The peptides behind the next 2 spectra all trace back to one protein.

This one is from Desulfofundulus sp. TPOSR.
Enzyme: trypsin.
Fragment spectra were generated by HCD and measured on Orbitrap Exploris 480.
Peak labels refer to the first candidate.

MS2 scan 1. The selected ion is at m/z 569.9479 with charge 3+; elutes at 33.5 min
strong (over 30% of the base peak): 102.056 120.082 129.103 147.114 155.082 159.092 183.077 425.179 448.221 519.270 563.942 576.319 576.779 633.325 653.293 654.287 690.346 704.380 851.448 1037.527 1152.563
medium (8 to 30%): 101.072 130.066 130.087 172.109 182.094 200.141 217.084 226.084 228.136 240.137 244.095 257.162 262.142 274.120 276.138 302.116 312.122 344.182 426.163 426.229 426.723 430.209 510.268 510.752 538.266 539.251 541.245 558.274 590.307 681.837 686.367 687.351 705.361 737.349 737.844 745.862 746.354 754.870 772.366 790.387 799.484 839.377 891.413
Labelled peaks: 101.072: a1; 102.056: imm. E; 120.082: imm. F; 129.103: y1-H2O; 130.087: y1-NH3; 147.114: y1; 159.092: imm. W; 172.109: a2; 182.094: b2-H2O; 183.077: b2-NH3; 200.141: int(NL-CO); 226.084: int(EN-H2O); 228.136: int(NL); 244.095: int(EN); 257.162: int(QK); 262.142: y2; 274.120: int(DW-CO); 276.138: int(FQ); 302.116: int(DW); 312.122: b3-NH3; 344.182: y5-NH3++; 425.179: b4-H2O; 426.163: b4-NH3; 426.229: y6++; 430.209: y3-H2O; 448.221: y3; 510.268: y7-H2O++; 510.752: y7-NH3++; 519.270: y7++; 538.266: b5-H2O; 539.251: b5-NH3; 558.274: int(QKWD); 563.942: precursor-H2O+++; 576.319: y4; 576.779: y8++; 633.325: y9++; 653.293: b6-H2O; 681.837: y10-NH3++; 686.367: y5-H2O; 687.351: y5-NH3; 690.346: y10++; 704.380: y5; 745.862: y11-H2O++; 746.354: y11-NH3++; 754.870: y11++; 772.366: b12-H2O++; 790.387: y12++; 839.377: b7-H2O; 851.448: y6; 1037.527: y7; 1152.563: y8
Likeliest peptide: QAENLDWFQKWDK
How sure: 99%

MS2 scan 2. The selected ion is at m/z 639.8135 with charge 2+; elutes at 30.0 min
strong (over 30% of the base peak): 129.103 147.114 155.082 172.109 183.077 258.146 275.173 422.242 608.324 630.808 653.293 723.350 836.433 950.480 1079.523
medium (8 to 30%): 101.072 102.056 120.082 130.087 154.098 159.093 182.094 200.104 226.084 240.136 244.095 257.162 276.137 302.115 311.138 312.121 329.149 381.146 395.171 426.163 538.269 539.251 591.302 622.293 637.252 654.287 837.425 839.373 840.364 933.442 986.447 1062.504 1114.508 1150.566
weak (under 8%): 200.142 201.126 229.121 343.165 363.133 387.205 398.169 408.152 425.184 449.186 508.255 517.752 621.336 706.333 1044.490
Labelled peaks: 101.072: a1; 102.056: imm. E; 120.082: imm. F; 129.103: y1-H2O; 130.087: y1-NH3; 147.114: y1; 159.093: imm. W; 172.109: a2; 182.094: b2-H2O; 183.077: b2-NH3; 200.104: b2; 201.126: int(LD-CO); 226.084: int(EN-H2O); 229.121: int(LD); 244.095: int(EN); 257.162: y2-H2O; 258.146: y2-NH3; 275.173: y2; 276.137: int(FQ); 302.115: int(DW); 311.138: b3-H2O; 312.121: b3-NH3; 329.149: b3; 343.165: int(NLD); 422.242: y3; 425.184: b4-H2O; 426.163: b4-NH3; 449.186: int(DWF); 538.269: b5-H2O; 539.251: b5-NH3; 591.302: y4-NH3; 608.324: y4; 630.808: precursor-H2O++; 653.293: b6-H2O; 723.350: y5; 836.433: y6; 839.373: b7-H2O; 840.364: b7-NH3; 950.480: y7; 986.447: b8-H2O; 1062.504: y8-NH3; 1079.523: y8; 1114.508: b9-H2O; 1150.566: y9
Likeliest peptide: QAENLDWFQK
How sure: 99%

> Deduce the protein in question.
Acetyl-coenzyme A synthetase (acsA, A0A1M6ANU2, Desulfofundulus thermosubterraneus).

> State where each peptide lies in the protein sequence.
QAENLDWFQK (50-59), QAENLDWFQKWDK (50-62).

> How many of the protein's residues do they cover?
2% (13 of 651 residues).